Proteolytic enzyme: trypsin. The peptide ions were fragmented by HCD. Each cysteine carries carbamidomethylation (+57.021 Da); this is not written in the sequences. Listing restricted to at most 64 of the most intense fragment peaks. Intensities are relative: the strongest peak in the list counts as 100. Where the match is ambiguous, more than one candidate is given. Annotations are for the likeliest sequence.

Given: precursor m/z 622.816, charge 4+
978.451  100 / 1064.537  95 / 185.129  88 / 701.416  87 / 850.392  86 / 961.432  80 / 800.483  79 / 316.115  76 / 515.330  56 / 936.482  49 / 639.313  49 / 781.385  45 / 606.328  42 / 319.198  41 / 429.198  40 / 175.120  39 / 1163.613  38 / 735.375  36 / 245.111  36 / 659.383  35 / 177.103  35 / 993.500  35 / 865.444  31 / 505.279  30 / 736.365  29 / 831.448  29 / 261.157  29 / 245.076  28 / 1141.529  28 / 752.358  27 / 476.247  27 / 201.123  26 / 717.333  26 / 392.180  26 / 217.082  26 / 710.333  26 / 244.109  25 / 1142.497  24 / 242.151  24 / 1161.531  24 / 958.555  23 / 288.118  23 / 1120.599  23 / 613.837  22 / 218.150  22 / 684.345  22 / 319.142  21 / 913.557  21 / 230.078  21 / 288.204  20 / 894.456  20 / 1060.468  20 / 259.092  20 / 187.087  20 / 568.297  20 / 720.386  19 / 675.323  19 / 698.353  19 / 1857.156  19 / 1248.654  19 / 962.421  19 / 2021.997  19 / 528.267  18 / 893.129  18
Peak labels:
m/z 218.15: y2 +AK
m/z 319.20: y3 +T
m/z 505.28: y4 +W
m/z 606.33: y5 +T
m/z 735.38: y6 +E
m/z 850.39: y7 +D
m/z 978.45: y8 +Q
m/z 1141.53: y9 +Y
m/z 185.13: b2 +AI
m/z 936.48: b9
m/z 1120.60: b11 +LA
m/z 1248.65: b12 +Q
m/z 201.12: y2-17
m/z 961.43: y8-17
m/z 1064.54: y18-18^2
Candidates, best first: {"AIASDDLLHLAQVYQDETWTAK": 0.99}
Cleavages seen: 12 of 21 | Order not shown by the fragments: A1-I2, A3-H9, L10-A11, A21-K22